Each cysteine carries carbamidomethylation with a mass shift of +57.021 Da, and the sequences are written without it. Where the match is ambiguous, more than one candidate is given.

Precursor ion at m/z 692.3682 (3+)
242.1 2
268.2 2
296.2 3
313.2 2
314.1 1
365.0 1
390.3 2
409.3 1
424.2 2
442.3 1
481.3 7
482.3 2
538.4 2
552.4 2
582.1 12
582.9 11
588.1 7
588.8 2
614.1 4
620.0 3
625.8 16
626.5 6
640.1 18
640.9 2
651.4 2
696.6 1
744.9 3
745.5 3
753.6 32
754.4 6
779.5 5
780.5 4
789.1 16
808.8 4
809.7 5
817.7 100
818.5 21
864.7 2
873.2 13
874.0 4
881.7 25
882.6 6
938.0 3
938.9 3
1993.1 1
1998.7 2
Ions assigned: 296.2 b3-18; 390.3 y6^2; 409.3 y3; 442.3 b4; 481.3 b5-18; 482.3 b5-18 iso1; 538.4 y4; 552.4 b6-18; 588.1 y16^3; 625.8 y17^3; 640.1 y11^2 or b13-18^2; 651.4 y5; 753.6 y13^2; 789.1 y14^2; 817.7 y15^2; 881.7 y16^2; 938.0 y17^2
Candidate peptides:
* EALQGANLNGSQIKIEYAR	confident, 99%
Modified residues: none; Molecular formula: C89H147N27O30; Calculated monoisotopic mass: 2074.0807 Da; Backbone bonds with an ion: 9 of 18; Neutral mass: 2074.083 Da; Order taken from the database: E1-A2, N7-I13, Y17-R19

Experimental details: Taxonomy: Arabidopsis thaliana. Peptides were produced with trypsin as the protease. Measured on LTQ Orbitrap Velos. Fragment masses are of low resolution, good to about 0.5 m/z.